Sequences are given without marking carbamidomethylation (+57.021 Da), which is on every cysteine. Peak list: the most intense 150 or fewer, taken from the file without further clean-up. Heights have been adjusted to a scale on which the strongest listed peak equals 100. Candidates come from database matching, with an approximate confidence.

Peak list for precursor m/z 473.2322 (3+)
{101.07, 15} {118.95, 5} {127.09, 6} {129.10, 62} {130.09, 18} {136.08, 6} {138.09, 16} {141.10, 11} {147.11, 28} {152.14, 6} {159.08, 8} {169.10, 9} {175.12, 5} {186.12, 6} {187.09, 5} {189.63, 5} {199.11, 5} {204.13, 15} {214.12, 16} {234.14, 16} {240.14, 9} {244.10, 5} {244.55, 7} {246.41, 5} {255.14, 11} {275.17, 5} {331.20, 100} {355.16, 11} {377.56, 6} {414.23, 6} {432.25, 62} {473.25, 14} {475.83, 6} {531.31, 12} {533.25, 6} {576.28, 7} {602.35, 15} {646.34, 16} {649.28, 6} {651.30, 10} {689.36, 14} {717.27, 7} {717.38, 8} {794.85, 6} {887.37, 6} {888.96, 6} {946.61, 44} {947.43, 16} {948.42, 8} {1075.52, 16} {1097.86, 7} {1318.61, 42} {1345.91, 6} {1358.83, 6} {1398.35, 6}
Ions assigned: 147.11 = y1 +K; 234.14 = y2 +S; 331.20 = y3 +P; 432.25 = y4 +T; 531.31 = y5 +V; 602.35 = y6 +A; 717.38 = y7 +N[Deamidated]; 947.43 = y9 +DD; 1075.52 = y10 +K; 1318.61 = y12 +NE; 214.12 = b2 +VN; 887.37 = b8; 129.10 = y1-H2O; 130.09 = y1-NH3; 414.23 = y4-H2O; 651.30 = y12-NH3++; 186.12 = a2; 199.11 = int TP
Sequence: VNEKDDN[Deamidated]AVTPSK, 98%
Mods: deamidation on N7
Precursor mass error: +1.1 ppm
Explained intensity: 57%
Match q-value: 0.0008
Protein match: Outer membrane lipoprotein-sorting protein (SAMN05444388_106153, A0A1M5Q2X5)
Location: 119-131
Order taken from the database: none

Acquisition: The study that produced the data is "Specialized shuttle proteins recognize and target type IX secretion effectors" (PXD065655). Species of origin: Flavobacterium johnsoniae. Conditions of this sample: strain: CJ1827 (streptomycin-resistant derivative of ATCC 17061); material: cell lysate; medium: Casitone Yeast Extract (CYE); extract: anti-GFP co-immunoprecipitation after DSSO cross-linking. Digest: trypsin. Acquisition instrument: Q Exactive Plus. Processing: isotope clusters collapsed and converted to charge 1; other peaks left as measured.